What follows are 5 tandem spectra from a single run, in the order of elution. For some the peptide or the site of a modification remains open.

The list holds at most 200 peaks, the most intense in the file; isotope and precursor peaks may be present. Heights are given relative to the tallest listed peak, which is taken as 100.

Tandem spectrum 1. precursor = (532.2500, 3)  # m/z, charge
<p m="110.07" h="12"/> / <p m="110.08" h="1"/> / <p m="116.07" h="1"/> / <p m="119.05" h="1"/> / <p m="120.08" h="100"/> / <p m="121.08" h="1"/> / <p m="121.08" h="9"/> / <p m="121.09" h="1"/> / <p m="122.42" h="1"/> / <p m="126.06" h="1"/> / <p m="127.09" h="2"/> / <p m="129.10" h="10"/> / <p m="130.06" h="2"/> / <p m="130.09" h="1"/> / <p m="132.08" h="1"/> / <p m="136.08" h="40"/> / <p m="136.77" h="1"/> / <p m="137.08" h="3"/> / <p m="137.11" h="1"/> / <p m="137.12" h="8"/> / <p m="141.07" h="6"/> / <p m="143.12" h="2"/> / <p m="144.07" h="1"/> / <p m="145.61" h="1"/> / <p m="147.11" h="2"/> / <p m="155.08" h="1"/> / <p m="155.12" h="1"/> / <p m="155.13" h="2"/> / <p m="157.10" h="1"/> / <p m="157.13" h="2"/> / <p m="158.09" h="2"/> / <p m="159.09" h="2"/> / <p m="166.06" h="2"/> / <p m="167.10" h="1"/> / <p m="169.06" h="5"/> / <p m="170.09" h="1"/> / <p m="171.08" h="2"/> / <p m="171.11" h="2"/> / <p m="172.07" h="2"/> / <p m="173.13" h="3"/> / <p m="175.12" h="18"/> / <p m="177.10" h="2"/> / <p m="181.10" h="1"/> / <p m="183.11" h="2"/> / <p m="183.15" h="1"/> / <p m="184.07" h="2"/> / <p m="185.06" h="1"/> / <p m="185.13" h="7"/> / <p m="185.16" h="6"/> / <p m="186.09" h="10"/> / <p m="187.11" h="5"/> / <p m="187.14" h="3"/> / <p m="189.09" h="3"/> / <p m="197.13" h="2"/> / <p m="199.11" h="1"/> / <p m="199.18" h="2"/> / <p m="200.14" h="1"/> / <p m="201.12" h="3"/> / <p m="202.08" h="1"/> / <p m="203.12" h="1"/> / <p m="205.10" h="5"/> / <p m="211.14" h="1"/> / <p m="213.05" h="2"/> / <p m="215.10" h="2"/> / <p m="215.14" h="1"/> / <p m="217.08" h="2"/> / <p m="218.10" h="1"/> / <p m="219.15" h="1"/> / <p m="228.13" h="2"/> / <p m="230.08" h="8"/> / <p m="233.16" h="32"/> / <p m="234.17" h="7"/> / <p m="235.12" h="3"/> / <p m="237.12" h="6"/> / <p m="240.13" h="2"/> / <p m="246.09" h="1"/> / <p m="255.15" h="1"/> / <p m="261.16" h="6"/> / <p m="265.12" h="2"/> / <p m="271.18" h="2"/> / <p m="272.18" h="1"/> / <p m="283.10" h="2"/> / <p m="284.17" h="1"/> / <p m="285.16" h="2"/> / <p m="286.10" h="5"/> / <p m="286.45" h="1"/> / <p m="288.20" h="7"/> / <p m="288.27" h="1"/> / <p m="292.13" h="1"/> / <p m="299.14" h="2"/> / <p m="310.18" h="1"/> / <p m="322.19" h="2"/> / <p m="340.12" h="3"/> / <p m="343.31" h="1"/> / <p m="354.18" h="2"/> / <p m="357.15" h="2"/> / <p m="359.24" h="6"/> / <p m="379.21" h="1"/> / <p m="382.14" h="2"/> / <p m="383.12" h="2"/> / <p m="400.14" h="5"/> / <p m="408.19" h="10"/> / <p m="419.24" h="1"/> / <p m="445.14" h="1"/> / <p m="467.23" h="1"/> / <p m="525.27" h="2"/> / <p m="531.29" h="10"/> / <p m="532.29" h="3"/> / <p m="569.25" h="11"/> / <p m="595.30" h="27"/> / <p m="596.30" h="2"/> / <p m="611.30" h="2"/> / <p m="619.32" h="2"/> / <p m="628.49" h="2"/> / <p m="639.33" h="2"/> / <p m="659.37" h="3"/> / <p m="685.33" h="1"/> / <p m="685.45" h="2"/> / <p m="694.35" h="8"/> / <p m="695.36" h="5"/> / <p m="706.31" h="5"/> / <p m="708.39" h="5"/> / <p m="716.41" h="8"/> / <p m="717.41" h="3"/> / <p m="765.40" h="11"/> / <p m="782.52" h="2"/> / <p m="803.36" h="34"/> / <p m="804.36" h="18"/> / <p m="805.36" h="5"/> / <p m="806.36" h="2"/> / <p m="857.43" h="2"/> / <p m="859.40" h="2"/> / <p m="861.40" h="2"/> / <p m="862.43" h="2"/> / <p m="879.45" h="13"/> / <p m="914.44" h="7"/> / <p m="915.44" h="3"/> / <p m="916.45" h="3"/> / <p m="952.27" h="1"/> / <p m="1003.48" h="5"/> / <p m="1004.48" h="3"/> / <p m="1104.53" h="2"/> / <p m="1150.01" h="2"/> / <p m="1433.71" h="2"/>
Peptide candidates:
1. FLN[Deamidated]DTSLPHSC[Carbamidomethyl]FR [good, 95%]
Protein match: Unconventional myosin-Ib (MYO1B, O43795)
Fragment matches: y1 175.12 | y2 322.19 | y4 569.25 | y5 706.31 | y6 803.36 | y8 1003.48 | y9 1104.53 | b2 261.16 | y1-NH3 158.09 | a2 233.16 | immonium H 110.07 | immonium F 120.08 | immonium F M+1 121.08 | a2 M+1 234.17 | y6 M+1 804.36 | y6 M+2 805.36 | y6 M+3 806.36

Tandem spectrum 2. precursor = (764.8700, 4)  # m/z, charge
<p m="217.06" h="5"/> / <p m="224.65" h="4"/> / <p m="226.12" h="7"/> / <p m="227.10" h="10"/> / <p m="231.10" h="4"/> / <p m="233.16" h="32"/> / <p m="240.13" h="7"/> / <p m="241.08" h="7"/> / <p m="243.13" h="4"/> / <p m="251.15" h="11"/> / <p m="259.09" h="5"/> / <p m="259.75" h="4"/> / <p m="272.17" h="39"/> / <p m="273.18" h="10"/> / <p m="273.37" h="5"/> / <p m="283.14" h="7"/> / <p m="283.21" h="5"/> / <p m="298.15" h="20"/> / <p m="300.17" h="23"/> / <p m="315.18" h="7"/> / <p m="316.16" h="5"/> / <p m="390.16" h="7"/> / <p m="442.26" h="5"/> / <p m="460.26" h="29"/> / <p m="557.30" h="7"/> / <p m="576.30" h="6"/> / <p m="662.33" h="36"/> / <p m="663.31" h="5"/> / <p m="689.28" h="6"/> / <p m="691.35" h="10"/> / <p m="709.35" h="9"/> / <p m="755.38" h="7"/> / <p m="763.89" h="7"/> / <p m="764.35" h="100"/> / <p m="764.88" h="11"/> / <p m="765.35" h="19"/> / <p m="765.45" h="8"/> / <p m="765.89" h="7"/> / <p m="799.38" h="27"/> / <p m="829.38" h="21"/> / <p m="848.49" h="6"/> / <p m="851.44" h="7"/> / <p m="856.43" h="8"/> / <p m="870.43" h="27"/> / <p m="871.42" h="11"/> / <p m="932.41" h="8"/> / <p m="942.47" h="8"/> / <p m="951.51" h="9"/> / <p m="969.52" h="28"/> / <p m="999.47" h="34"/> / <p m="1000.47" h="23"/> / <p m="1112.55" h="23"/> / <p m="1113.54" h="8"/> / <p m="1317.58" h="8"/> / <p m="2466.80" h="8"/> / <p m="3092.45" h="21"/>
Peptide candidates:
1. LWKEEEDGQWKEEQKLEAHSDWVR selected as M+1 [good, 90%]
Protein match: Protein SEC13 homolog (SEC13, P55735)
Fragment matches: y3 460.26 | y5 662.33 | y6 799.38 | y7 870.43 | y8 999.47 | y9 1112.55 | y17³⁺ 709.35 | b2 300.17 | a2 272.17 | internal-EE-CO 231.10 | internal-EE-H2O 241.08 | internal-LE 243.13 | internal-EE 259.09 | internal-WK 315.18 | a2 M+1 273.18 | y7 M+1 871.42 | y8 M+1 1000.47

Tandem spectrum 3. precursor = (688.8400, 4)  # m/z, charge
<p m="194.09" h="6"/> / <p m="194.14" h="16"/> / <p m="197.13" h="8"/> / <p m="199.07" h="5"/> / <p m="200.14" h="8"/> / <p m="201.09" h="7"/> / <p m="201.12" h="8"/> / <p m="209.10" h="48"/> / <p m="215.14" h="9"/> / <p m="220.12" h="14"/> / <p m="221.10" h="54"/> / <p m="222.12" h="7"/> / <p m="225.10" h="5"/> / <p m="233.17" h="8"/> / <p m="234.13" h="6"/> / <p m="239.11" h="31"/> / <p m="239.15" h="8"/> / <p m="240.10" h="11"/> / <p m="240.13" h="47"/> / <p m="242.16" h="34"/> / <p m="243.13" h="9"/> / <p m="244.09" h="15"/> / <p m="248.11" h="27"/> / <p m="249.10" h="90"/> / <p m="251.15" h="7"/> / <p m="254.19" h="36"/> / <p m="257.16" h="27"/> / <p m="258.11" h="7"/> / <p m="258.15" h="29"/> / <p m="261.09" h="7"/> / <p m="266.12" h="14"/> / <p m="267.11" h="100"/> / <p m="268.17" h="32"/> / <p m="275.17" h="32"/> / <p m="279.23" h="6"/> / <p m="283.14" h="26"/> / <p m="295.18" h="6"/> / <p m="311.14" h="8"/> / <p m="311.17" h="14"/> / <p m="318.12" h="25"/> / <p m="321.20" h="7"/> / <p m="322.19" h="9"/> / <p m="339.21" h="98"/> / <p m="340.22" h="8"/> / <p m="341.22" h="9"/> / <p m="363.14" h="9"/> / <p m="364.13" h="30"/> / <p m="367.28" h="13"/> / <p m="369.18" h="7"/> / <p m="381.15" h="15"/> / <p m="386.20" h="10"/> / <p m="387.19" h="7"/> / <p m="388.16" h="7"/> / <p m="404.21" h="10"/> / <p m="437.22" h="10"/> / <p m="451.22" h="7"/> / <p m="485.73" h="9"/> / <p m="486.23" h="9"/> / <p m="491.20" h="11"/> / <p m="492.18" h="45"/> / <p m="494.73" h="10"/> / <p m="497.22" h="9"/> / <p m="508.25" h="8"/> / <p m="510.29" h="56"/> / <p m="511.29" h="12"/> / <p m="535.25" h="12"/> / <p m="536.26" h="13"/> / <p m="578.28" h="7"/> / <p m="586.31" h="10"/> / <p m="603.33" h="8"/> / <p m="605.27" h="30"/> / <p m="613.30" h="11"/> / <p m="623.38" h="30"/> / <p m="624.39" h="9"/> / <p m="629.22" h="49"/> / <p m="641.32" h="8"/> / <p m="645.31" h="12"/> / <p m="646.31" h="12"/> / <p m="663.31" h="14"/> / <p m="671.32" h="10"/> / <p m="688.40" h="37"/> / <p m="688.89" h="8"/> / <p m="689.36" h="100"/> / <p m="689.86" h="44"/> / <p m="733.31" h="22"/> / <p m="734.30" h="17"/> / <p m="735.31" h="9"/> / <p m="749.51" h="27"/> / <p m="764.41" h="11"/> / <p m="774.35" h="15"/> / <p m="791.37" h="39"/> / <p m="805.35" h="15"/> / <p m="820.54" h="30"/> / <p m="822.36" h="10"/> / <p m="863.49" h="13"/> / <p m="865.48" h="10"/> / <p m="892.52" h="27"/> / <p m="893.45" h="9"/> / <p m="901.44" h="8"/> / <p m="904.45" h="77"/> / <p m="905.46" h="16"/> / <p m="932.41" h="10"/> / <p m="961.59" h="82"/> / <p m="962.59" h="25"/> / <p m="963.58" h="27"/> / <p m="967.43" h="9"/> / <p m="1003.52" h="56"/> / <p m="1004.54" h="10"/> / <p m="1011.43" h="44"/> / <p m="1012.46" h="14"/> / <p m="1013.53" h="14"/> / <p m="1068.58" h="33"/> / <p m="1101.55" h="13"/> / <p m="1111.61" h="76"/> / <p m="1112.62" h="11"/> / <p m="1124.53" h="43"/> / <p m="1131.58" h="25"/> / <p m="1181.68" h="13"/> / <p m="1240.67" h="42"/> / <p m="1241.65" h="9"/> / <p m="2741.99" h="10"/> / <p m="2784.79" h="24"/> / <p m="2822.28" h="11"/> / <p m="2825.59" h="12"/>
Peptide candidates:
1. QHDQLEAQKLEYHQVIQQMEQK selected as M+1 [tentative, 55%]
2. QHDQLEAQ[Deamidated]KLEYHQVIQQMEQK [speculative, 30%]
3. none of these [speculative, 15%]
Protein match: Nucleobindin-2 (NUCB2, P80303)
Fragment matches (top candidate): y2 275.17 | y3 404.21 | y4 535.25 | y5 663.31 | y6 791.37 | y7 904.45 | y8 1003.52 | y9 1131.58 | b2 266.12 | b3 381.15 | b7 822.36 | y2-H2O 257.16 | y2-NH3 258.15 | y3-H2O 386.20 | y3-NH3 387.19 | b2-H2O 248.11 | b2-NH3 249.10 | b3-H2O 363.14 | b3-NH3 364.13 | b4-H2O 491.20 | b4-NH3 492.18 | b7-NH3 805.35 | b8-H2O 932.41 | internal-QVI 341.22 | y4 M+1 536.26 | y7 M+1 905.46

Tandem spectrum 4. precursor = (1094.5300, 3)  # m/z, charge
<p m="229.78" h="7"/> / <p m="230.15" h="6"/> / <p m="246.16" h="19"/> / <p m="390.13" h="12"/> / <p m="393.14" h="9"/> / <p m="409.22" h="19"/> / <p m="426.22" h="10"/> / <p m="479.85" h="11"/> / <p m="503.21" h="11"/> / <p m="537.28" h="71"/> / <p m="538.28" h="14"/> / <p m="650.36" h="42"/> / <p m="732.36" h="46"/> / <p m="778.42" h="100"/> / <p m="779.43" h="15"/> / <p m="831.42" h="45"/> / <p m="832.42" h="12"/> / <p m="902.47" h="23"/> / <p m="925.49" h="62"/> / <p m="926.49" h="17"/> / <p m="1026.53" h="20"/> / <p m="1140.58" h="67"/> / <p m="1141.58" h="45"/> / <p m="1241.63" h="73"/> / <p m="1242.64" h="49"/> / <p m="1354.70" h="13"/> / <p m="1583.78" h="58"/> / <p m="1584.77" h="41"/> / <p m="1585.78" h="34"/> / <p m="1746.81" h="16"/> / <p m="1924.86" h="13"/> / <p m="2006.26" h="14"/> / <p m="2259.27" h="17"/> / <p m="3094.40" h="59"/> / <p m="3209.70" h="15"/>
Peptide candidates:
1. TKEEMIVATSQTSQYGGDLTNTFGAIQYAR selected as M+1 [good, 85%]
2. none of these [speculative, 15%]
Protein match: Integrin alpha-2 (ITGA2, P17301)
Fragment matches: y2 246.16 | y3 409.22 | y4 537.28 | y5 650.36 | y7 778.42 | y8 925.49 | y9 1026.53 | y10 1140.58 | y11 1241.63 | y12 1354.70 | y15 1583.78 | y16 1746.81 | b2 230.15 | b6 732.36 | b7 831.42 | b8 902.47 | internal-EEM 390.13 | internal-YGGD 393.14 | y4 M+1 538.28 | b7 M+1 832.42 | y8 M+1 926.49 | y10 M+1 1141.58 | y11 M+1 1242.64

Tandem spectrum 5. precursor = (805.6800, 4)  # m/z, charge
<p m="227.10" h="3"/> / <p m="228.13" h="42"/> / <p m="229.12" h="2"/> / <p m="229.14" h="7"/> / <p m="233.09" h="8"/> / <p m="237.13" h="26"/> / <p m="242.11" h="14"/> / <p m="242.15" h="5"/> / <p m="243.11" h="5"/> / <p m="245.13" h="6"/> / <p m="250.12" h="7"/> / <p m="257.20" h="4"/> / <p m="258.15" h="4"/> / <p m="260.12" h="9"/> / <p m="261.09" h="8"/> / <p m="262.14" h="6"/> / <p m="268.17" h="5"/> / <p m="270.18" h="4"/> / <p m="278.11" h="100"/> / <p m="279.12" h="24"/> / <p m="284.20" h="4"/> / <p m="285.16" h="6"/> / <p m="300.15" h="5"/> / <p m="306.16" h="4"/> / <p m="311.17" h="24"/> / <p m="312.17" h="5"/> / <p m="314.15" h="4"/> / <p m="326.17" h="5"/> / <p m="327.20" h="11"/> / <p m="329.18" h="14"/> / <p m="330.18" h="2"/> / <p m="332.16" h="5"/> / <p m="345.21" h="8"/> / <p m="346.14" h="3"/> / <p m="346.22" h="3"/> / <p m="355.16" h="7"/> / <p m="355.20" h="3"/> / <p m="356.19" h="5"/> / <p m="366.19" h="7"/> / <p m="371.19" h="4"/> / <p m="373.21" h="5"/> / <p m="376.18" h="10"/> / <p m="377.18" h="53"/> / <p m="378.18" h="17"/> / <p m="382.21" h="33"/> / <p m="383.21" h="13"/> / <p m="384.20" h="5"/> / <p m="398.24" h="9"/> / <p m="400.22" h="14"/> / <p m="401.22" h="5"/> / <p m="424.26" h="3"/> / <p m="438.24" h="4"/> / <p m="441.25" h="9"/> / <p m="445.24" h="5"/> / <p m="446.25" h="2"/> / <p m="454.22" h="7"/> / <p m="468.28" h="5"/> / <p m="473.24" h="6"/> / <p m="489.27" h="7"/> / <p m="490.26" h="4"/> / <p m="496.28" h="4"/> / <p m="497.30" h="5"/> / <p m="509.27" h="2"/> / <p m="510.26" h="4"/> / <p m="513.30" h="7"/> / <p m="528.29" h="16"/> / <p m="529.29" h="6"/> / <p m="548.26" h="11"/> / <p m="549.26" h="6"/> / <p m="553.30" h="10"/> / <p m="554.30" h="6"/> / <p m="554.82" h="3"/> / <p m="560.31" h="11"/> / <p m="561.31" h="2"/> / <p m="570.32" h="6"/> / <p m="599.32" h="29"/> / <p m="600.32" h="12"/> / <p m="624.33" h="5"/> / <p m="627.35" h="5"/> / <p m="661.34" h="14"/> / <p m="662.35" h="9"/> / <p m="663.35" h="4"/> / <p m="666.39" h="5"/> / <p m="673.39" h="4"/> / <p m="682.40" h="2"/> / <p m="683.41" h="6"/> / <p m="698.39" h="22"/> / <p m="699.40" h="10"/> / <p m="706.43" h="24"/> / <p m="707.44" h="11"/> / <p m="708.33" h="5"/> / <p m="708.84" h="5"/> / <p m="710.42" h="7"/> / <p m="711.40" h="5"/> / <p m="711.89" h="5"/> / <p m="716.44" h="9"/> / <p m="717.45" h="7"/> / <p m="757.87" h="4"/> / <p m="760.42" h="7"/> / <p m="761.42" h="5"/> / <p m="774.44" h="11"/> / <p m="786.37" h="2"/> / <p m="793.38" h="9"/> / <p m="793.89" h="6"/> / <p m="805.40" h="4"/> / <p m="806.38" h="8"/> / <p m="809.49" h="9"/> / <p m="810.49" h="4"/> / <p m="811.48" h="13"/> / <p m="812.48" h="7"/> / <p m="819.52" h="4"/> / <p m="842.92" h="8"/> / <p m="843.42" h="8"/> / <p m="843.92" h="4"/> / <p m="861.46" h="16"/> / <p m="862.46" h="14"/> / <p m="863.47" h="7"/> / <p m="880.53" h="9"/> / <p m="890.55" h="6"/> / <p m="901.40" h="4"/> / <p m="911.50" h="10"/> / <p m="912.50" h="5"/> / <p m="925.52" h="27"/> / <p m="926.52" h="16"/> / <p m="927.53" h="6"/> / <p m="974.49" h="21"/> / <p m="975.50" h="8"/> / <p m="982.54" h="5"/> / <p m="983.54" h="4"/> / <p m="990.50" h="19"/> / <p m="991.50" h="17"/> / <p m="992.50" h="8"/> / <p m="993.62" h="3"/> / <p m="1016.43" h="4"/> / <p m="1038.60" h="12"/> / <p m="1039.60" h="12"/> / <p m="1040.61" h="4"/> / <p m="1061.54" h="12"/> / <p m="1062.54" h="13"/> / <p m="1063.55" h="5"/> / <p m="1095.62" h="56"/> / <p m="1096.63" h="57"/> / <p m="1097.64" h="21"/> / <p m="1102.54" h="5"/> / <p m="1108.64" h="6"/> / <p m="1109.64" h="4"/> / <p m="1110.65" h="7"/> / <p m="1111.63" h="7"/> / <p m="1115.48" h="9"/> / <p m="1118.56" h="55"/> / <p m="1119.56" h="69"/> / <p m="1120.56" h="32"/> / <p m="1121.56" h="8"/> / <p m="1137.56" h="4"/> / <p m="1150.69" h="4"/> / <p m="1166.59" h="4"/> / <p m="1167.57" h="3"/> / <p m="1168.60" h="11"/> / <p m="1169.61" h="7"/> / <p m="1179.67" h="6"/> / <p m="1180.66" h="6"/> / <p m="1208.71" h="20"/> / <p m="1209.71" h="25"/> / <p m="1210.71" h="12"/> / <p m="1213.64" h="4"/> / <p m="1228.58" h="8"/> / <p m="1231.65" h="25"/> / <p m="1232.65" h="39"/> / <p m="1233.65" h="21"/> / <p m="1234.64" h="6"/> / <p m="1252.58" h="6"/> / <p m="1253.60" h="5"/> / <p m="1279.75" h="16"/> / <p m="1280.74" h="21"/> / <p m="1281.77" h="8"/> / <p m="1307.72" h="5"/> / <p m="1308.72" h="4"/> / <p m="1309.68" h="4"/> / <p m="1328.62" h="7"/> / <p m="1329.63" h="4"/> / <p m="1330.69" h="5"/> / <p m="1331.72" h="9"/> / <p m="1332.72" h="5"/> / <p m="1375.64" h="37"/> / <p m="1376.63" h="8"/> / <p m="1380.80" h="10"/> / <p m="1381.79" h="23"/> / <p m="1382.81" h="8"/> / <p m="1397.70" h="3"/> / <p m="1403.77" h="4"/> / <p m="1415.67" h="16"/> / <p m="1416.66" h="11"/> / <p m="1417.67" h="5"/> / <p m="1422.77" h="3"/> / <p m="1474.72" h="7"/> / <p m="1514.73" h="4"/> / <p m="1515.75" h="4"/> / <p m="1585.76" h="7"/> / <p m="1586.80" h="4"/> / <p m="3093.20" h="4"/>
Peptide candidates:
1. KKPEQVVALDAQNIVAVSC[Carbamidomethyl]GEAHTLALNDK selected as M+1 [good, 85%]
2. none of these [speculative, 15%]
Protein match: Probable E3 ubiquitin-protein ligase HERC4 (HERC4, Q5GLZ8)
Fragment matches: y2 262.14 | y3 376.18 | y4 489.27 | y5 560.31 | y6 673.39 | y7 774.44 | y8 911.50 | y9 982.54 | y10³⁺ 371.19 | y11 1168.60 | y12 1328.62 | y13 1415.67 | y13²⁺ 708.33 | y14 1514.73 | y14²⁺ 757.87 | y15 1585.76 | y15²⁺ 793.38 | y16²⁺ 842.92 | b2 257.20 | b4²⁺ 242.15 | b6 710.42 | b7 809.49 | b8 880.53 | b9 993.62 | b10 1108.64 | b10²⁺ 554.82 | b11 1179.67 | b12 1307.72 | b13²⁺ 711.40 | b13-H2O 1403.77 | y5 M+1 561.31 | y13²⁺ M+1 708.84 | y16²⁺ M+1 843.42 | y16²⁺ M+2 843.92 | y9 M+1 983.54 | b10 M+1 1109.64 | y11 M+1 1169.61 | b12 M+1 1308.72 | y12 M+1 1329.63 | y13 M+1 1416.66 | y13 M+2 1417.67

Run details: Material from Homo sapiens was analysed. Sample conditions: method: SILAC spike-in standard, Q Exactive LC-MS/MS. The proteins were cleaved with trypsin. Frag. method: HCD.